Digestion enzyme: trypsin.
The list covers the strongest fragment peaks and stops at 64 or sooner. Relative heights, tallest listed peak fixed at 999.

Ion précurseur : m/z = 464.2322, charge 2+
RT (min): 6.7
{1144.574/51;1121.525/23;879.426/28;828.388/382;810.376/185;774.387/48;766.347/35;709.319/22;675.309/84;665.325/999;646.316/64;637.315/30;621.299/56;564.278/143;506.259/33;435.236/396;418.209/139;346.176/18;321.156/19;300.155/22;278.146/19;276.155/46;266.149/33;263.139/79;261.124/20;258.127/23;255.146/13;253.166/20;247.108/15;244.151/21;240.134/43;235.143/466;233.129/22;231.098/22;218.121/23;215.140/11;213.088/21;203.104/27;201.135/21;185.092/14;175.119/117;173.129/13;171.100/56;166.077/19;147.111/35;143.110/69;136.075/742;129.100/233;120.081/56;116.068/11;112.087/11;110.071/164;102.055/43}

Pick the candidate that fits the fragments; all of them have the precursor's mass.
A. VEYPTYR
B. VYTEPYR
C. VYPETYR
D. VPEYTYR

B; VYTEPYR.

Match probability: 99%
Assigned peaks: 102.055 = E immonium; 112.087 = R-NH3 immonium; 136.075 = Y immonium; 175.119 = y1; 203.104 = internal-TE-CO; 213.088 = internal-TE-H2O; 231.098 = internal-TE; 233.129 = internal-PY-CO; 235.143 = a2; 261.124 = internal-PY; 263.139 = b2; 321.156 = y2-NH3; 346.176 = b3-H2O; 418.209 = y3-NH3; 435.236 = y3; 564.278 = y4; 665.325 = y5; 810.376 = y6-H2O; 828.388 = y6